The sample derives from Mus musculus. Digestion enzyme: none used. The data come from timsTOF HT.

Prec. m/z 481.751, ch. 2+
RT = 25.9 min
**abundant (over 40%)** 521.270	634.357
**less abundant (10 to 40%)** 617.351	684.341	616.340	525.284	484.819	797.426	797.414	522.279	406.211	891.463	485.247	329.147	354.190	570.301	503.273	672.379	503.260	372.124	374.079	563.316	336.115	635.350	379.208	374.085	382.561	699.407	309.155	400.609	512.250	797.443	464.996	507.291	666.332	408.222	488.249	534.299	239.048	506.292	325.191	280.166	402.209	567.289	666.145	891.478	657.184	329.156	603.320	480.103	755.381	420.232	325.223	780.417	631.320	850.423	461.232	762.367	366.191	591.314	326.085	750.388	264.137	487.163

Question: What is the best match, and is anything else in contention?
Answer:
- AGYKTIYF: highly likely, 95%

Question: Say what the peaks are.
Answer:
264.137	a3+
329.147	y2+
402.209	b4-H2O+
420.232	b4+
503.260	b5-H2O+
521.270	b5+
616.340	b6-H2O+
634.357	b6+
797.414	b7+
891.463	y7+

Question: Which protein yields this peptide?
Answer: Phosphomannomutase 2 (Pmm2, Q9Z2M7), residues 195 to 202.

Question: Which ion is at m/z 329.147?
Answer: What appears at m/z 329.147 is y2+, namely the last 2 residues (YF), charge 1+.